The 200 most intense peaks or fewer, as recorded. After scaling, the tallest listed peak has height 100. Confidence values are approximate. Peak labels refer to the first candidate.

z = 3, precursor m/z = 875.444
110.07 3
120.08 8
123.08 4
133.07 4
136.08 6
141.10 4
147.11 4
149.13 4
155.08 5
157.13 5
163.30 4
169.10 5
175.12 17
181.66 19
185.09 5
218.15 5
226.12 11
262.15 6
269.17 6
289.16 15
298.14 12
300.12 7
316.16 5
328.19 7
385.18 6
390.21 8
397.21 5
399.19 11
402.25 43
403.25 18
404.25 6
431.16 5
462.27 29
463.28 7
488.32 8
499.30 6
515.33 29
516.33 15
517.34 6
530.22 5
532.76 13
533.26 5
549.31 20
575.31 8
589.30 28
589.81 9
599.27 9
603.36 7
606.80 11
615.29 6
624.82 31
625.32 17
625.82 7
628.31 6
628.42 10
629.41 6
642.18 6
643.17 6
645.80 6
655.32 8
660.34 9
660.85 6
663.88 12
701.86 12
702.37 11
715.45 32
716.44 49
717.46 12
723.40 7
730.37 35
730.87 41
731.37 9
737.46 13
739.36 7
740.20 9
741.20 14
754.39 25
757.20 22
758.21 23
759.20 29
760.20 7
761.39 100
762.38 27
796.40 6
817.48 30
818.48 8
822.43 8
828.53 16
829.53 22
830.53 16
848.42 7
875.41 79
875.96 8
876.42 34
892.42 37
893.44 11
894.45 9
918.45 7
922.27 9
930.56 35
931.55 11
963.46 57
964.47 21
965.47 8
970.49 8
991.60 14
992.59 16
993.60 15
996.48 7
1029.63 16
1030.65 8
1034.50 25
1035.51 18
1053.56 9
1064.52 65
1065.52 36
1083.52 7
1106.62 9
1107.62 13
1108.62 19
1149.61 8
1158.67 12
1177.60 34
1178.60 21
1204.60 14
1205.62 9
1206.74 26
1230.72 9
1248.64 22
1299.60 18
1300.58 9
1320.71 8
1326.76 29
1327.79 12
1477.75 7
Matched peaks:
147.11  y1
218.15  y2
462.27  y4
549.31  y5
761.39  y7
892.42  y8
963.46  y9
1034.50  y10
1204.60  y12
1205.62  y24²⁺
328.19  b3
1064.52  b10
532.76  b10²⁺
1177.60  b11
589.30  b11²⁺
1248.64  b12
624.82  b12²⁺
660.34  b13²⁺
1477.75  b15
1083.52  y22-H2O²⁺
918.45  b8-H2O
701.86  b14-H2O²⁺
730.37  b15-H2O²⁺
822.43  b17-H2O²⁺
1149.61  a11
300.12  internal PDS
431.16  internal MPDS
110.07  H immonium
120.08  F immonium
463.28  y4 iso1
533.26  b10²⁺ iso1
589.81  b11²⁺ iso1
625.32  b12²⁺ iso1
660.85  b13²⁺ iso1
702.37  b14-H2O²⁺ iso1
730.87  b15-H2O²⁺ iso1
731.37  b15-H2O²⁺ iso2
893.44  y8 iso1
894.45  y8 iso2
964.47  y9 iso1
965.47  y9 iso2
1035.51  y10 iso1
1065.52  b10 iso1
1178.60  b11 iso1
Putative IDs:
1. DVIIGHDWGAIAATGLAAMPDSPFAK	99%
PTMs: none; Calculated mass: 2623.3105 Da; Share of listed intensity explained: 41%; Bonds covered: 16 of 25; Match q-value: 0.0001; From protein: Probable epoxide hydrolase EphC (Epoxide hydratase) (ephC, O06576); Organism: Mycobacterium tuberculosis; Neutral mass: 2623.310 Da

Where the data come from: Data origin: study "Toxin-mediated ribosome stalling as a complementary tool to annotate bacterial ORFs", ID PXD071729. The sample was taken from Mycobacterium tuberculosis H37Rv. Peptides were generated by digestion with trypsin. The instrument was Orbitrap Eclipse.